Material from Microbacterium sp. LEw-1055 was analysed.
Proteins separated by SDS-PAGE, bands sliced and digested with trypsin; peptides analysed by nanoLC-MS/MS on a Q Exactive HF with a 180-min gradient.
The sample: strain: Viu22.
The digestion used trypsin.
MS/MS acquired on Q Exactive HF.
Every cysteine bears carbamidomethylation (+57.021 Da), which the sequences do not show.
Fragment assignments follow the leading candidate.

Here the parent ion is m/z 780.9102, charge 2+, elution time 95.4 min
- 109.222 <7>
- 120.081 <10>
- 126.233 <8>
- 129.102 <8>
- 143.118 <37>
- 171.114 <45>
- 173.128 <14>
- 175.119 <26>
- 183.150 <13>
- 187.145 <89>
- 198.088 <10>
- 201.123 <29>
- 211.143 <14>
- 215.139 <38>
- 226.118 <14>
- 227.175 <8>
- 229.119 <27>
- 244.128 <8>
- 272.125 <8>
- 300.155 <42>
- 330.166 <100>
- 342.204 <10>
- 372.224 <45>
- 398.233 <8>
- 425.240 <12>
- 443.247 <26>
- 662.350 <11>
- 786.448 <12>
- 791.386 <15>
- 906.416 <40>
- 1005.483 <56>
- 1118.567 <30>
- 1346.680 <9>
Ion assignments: y1 = 175.119, y6 = 662.350, y7 = 791.386, y8 = 906.416, y9 = 1005.483, y10 = 1118.567, y12 = 1346.680, b2 = 215.139, b3 = 330.166, b4 = 443.247, b4-H2O = 425.240, a2 = 187.145, int(LS-CO) = 173.128, int(LS) = 201.123, int(LI) = 227.175, int(LD) = 229.119, int(LDL) = 342.204
First choice: TLDLIVDEAELSSR
Probability correct: 50%
Lower-ranked matches: TLDLLVDEAELSSR (50%)
The sequence fits with Ile and with Leu.
Observed mass: 1559.806 Da